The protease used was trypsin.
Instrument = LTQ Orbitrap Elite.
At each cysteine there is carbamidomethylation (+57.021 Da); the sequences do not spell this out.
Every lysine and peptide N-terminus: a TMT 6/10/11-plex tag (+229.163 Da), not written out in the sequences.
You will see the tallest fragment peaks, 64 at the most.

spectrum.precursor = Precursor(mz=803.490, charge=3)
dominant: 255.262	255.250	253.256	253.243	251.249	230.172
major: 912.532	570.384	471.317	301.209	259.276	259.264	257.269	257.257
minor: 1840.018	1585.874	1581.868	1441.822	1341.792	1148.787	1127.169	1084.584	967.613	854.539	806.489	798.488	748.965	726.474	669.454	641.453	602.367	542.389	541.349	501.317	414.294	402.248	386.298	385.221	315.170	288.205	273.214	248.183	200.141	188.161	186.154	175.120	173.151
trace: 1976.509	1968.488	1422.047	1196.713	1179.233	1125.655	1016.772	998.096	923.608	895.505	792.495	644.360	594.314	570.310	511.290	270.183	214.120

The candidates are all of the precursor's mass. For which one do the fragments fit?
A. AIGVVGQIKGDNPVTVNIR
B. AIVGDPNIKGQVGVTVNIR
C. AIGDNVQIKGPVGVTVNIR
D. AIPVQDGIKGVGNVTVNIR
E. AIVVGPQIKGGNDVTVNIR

Select A (AIGVVGQIKGDNPVTVNIR).

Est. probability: 0.99
Marked peaks: 175.120 is y1 | 230.172 is intact tag | 270.183 is int IGV | 273.214 is a1 | 288.205 is y2 | 301.209 is b1 | 315.170 is int TVN | 385.221 is y3-NH3 | 386.298 is a2 | 402.248 is y3 | 414.294 is b2 | 471.317 is b3 | 501.317 is y4 | 511.290 is int PVTVN | 542.389 is a4 | 570.384 is b4 | 602.367 is y5 | 644.360 is int KGDN | 669.454 is b5 | 726.474 is b6 | 748.965 is b11++ | 798.488 is y7 | 854.539 is b7 | 895.505 is y8-NH3 | 912.532 is y8 | 967.613 is b8 | 998.096 is y17++ | 1084.584 is y10